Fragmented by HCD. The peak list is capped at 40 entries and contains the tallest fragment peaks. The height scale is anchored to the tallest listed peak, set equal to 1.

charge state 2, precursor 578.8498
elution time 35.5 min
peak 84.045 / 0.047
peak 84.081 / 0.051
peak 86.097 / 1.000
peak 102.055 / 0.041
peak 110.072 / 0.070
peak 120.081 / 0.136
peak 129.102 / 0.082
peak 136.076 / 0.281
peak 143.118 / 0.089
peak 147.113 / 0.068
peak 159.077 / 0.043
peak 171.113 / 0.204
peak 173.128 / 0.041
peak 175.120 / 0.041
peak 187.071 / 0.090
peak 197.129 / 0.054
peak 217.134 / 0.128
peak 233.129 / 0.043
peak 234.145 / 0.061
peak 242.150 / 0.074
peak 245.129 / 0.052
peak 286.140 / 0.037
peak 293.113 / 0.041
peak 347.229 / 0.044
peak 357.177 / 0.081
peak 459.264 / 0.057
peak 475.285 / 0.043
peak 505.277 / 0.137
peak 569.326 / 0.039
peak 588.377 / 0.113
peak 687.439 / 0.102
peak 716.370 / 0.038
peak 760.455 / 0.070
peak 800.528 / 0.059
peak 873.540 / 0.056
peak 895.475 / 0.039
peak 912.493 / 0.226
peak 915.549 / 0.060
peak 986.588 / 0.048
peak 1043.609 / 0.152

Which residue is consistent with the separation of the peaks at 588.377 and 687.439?
The gap amounts to 99.062; the matching residue is valine (V) at residue mass 99.068.

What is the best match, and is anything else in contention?
IGADLVLQISK
How sure: confident, 99%

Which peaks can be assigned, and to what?
86.097  Imm-L/I
171.113  b2
1043.609  y10
588.377  y5
687.439  y6
187.071  internal AD
143.118  a2
129.102  y1-18
357.177  b4
242.150  b3
147.113  y1
234.145  y2
915.549  y8
800.528  y7
84.081  Imm-K-17
986.588  y9
84.045  Imm-Q-17
347.229  y3
475.285  y4
159.077  internal AD-28
569.326  b6

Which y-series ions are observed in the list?
y1, y2, y3, y4, y5, y6, y7, y8, y9 and y10.

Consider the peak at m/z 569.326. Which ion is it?
The ion at m/z 569.326 is b6, corresponding to the first 6 residues (IGADLV), charge 1+.

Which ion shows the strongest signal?
Identity of m/z 86.097: Imm-L/I - the immonium ion of leucine or isoleucine.